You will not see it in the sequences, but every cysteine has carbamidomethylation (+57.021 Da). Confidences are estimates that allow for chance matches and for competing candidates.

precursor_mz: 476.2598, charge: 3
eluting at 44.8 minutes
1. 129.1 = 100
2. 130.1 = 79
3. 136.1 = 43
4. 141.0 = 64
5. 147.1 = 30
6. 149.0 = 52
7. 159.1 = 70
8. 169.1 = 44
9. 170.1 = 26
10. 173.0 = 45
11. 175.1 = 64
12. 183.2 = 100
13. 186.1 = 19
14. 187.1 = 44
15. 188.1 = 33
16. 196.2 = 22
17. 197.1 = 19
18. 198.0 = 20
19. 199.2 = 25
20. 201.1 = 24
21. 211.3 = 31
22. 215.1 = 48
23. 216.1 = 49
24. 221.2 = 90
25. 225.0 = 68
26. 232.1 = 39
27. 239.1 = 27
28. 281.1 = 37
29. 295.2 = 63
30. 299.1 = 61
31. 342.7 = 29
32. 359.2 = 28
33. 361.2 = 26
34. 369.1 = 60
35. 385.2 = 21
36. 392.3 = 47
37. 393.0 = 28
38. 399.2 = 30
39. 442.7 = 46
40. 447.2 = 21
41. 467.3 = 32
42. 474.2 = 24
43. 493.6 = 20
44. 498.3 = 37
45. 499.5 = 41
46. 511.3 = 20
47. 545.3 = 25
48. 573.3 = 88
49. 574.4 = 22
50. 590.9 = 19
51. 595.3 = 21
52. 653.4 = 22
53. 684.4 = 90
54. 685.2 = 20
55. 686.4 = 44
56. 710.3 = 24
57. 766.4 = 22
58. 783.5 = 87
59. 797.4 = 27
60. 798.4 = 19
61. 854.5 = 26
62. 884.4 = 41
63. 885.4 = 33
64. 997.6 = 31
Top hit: TNTLLSIGEHSVR
How sure: 0.99
Modifications: none
Precursor error: -0.0 ppm
Backbone bonds with an ion: 8 of 12
Protein: Histidine kinase (MSMEG_0934, A0QQZ9)
Residues: 43-55
Precursor neutral mass: 1425.758 Da
Peaks accounted for:
- 175.1: y1
- 198.0: b2-H2O
- 199.2: b2-NH3
- 216.1: b2
- 342.7: y6++
- 361.2: y3
- 399.2: y7++
- 442.7: y8++ or y12+++
- 498.3: y4
- 499.5: y9++
- 684.4: y6
- 685.2: y6 13C
- 797.4: y7
- 884.4: y8
- 997.6: y9

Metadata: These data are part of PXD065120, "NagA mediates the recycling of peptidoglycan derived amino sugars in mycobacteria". Sample organism: Mycolicibacterium smegmatis. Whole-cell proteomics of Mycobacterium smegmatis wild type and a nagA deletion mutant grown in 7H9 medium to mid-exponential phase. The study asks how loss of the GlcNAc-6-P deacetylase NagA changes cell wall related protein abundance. Sample details: material: whole cells; medium: Middlebrook 7H9; time: mid-exponential phase (OD600 0.8); genotype: nagA deletion mutant. Proteins were subjected to digestion with trypsin. The instrument was Orbitrap Fusion. Fragments were measured at unit resolution, so match them within 0.5 m/z.